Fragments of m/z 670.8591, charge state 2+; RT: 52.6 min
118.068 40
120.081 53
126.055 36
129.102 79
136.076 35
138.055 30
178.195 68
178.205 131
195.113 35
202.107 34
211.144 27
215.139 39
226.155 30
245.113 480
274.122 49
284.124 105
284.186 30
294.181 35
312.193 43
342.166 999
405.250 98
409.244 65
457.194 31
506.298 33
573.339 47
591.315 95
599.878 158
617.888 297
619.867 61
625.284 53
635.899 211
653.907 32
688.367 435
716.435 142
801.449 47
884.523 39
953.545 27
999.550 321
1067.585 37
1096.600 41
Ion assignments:
245.113 y2+
342.166 y3+
457.194 y4+
625.284 y6+
312.193 b3+
409.244 b4+
506.298 b5+
716.435 b7+
884.523 b9+
999.550 b10+
1096.600 b11+
294.181 b3-H2O+
195.113 int(PP)
211.144 int(PL)
284.124 int(PAD)
405.250 int(PLPP)
573.339 int(PPPLPA)
591.315 int(PPLPAD)
First choice: TPLPPPLPADPPE, probability 0.99
Mods: none
Molecular formula: C63H97N13O19
Precursor error: +1.0 ppm
Intensity explained: 58%
Observed mass: 1339.704 Da

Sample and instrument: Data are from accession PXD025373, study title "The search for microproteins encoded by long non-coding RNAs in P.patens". The sample was prepared from Physcomitrium patens. The sample: material: gametophore; extract: endogenous peptides. There was no protease digestion in this experiment. MS instrument: Q Exactive HF | fragmentation: HCD.